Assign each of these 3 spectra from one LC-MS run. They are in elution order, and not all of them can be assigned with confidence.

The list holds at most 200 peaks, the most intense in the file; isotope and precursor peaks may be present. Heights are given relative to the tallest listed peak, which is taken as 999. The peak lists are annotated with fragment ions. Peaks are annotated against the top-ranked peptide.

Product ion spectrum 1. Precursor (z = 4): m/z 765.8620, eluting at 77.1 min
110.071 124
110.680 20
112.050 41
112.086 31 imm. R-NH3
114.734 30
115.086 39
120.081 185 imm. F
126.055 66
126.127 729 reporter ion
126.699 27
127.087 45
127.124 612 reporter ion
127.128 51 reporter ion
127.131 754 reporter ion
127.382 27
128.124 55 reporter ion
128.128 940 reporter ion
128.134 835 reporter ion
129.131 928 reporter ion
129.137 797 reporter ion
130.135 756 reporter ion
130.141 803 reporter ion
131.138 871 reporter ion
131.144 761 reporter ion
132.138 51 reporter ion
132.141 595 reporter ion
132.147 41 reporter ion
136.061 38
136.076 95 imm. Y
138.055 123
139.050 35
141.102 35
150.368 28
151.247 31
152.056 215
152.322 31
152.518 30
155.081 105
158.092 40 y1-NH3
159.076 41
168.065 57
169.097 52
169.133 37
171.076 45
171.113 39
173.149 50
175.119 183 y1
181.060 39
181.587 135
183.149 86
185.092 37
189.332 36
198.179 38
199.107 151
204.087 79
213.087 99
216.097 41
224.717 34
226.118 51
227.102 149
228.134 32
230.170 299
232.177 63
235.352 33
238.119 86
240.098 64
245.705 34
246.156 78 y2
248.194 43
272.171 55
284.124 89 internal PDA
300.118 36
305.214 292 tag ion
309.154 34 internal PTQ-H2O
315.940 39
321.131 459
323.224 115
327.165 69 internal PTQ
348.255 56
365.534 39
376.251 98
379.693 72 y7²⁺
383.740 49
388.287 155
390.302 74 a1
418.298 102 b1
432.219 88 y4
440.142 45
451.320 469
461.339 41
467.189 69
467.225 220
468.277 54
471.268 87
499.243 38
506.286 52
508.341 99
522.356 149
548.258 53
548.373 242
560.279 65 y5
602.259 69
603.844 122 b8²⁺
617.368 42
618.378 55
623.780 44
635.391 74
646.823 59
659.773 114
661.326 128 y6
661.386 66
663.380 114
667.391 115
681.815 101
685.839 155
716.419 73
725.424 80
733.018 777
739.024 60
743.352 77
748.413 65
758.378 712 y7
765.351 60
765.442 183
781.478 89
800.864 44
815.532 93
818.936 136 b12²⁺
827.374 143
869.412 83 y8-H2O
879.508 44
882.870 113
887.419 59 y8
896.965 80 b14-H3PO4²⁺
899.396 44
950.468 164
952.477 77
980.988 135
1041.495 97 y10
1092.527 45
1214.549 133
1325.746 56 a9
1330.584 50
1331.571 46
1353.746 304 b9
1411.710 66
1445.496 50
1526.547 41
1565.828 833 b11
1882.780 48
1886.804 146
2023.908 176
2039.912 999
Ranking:
  [+304.2071]-IVERPYSGFPDAS[+79.9663]SEGPEPTQGEAR: 50%
  [+304.2071]-IVERPYSGFPDASS[+79.9663]EGPEPTQGEAR: 50%
The site of the modification is ambiguous.

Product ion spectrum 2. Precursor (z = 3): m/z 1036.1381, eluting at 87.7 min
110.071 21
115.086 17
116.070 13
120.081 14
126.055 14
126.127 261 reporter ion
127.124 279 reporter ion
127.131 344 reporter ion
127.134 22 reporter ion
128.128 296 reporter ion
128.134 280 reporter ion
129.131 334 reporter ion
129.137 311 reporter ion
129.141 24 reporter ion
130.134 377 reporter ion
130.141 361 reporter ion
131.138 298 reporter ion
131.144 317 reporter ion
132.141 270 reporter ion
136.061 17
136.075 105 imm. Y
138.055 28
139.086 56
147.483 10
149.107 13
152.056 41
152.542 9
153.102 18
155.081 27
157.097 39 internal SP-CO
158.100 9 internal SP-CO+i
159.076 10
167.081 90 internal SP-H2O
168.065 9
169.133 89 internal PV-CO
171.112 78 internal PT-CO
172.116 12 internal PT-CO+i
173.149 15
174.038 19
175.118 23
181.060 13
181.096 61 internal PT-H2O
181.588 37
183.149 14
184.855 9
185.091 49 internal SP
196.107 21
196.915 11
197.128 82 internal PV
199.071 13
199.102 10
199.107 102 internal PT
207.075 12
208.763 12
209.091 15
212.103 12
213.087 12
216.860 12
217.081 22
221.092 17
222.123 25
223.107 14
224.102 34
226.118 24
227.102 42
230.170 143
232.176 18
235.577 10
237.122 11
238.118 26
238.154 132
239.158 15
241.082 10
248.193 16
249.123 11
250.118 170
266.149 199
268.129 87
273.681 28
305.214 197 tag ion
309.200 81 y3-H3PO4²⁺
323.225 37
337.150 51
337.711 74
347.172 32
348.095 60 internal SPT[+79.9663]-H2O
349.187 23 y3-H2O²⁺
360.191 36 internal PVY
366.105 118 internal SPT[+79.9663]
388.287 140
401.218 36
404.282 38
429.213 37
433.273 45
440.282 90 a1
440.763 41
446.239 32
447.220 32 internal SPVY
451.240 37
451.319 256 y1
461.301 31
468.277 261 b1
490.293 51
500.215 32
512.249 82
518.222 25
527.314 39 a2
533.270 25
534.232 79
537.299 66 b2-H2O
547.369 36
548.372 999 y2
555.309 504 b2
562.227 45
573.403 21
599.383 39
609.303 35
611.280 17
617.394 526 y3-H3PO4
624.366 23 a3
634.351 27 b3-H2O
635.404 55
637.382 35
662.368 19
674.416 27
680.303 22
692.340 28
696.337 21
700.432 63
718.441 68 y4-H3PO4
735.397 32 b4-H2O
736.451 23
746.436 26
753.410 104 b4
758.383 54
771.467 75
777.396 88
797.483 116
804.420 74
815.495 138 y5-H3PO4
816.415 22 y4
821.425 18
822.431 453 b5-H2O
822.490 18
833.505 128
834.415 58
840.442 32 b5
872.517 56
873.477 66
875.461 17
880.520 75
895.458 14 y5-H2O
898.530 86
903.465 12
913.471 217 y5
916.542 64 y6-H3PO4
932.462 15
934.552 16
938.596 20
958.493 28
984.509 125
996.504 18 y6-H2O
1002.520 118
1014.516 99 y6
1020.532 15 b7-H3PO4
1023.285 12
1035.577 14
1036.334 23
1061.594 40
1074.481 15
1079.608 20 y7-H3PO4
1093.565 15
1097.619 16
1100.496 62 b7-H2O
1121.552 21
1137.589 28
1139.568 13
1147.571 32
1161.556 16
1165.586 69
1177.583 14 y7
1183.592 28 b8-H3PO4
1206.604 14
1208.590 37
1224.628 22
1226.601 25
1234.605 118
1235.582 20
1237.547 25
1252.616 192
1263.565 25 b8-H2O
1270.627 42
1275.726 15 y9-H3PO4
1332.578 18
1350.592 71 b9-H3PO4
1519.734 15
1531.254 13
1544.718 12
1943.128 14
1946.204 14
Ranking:
  [+304.2071]-YSPTSPT[+79.9663]YS[+79.9663]PTSPVYTPTS[+79.9663]PK[+304.2071]: 85%
  none of these: 15%
Molecular formula: C119[13C]14H205N24[15N]4O50P3
Precursor mass error: +0.0 ppm

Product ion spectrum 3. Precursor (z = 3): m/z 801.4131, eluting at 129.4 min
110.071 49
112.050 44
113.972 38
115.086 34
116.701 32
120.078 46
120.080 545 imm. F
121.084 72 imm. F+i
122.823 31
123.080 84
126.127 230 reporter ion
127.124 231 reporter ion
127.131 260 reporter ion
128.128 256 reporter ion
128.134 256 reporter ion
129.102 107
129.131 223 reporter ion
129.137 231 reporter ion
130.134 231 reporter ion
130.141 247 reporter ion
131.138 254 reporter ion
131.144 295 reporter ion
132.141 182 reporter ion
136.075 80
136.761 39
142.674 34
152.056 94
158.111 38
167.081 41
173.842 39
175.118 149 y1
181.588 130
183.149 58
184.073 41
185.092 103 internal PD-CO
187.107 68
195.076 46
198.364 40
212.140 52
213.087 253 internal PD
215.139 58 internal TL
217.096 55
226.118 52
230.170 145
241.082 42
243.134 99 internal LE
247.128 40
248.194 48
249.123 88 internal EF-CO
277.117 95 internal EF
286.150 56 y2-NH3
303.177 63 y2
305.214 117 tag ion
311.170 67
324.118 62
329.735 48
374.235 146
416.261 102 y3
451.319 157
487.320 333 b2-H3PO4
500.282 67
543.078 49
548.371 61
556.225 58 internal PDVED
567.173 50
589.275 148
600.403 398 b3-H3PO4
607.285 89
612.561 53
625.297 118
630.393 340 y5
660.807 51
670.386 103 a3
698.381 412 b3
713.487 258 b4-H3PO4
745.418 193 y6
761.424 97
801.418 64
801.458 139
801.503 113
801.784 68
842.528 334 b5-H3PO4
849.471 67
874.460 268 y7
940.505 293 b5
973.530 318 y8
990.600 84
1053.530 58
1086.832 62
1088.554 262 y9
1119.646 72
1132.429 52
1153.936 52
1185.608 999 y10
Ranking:
  [+304.2071]-S[+79.9663]LLLEFEPDVEDTLLQR with an M+1 precursor: 99%
Molecular formula: C98[13C]7H171N22[15N]2O37P
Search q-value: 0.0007

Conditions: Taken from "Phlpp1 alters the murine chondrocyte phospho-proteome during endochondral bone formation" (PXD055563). Source organism: Mus musculus. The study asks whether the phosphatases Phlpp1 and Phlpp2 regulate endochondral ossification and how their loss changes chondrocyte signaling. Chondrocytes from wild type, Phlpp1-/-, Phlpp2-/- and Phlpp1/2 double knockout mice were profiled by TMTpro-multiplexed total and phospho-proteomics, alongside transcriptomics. Sample details: material: chondrocytes; extract: phosphopeptide enriched (Fe-NTA); fraction: 03. Protein cleavage by trypsin. Acquired on Orbitrap Fusion Lumos.